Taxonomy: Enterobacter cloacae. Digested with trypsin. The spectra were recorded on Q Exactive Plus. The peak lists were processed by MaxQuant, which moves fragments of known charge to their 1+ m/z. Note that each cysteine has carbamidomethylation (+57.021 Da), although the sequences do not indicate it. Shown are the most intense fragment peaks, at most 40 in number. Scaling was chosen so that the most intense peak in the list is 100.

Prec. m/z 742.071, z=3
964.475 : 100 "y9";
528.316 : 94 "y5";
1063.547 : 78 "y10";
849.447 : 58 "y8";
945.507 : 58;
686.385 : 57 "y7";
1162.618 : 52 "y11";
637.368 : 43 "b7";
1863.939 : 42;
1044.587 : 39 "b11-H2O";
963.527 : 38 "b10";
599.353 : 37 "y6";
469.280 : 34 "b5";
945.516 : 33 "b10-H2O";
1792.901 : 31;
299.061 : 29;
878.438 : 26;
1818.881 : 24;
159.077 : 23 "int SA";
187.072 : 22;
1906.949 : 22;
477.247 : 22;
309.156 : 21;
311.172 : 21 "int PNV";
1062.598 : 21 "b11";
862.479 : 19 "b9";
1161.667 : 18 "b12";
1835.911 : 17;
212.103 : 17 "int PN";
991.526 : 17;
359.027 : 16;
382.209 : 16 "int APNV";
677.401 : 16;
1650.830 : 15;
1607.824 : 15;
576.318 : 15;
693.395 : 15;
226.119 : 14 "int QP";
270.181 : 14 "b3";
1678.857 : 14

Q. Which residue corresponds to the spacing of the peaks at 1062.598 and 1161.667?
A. They sit 99.069 apart, and that matches valine (V) (residue mass 99.068).

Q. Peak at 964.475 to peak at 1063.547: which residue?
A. The difference is 99.072, which corresponds to valine (V), residue mass 99.068.

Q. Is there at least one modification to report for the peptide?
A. No modifications to list.

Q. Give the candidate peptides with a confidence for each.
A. LGVAQPAPQTVVVDYSAPNVAK [almost certain, 99%]

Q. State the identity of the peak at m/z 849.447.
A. The ion observed at m/z 849.447 is y8. It represents the last 8 residues (YSAPNVAK), charge 1+.

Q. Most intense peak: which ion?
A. The signal at m/z 964.475 corresponds to y9, namely the last 9 residues (DYSAPNVAK), charge 1+.

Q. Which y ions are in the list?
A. y5, y6, y7, y8, y9, y10 and y11.

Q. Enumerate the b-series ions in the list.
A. b3, b5, b7, b9, b10, b11 and b12.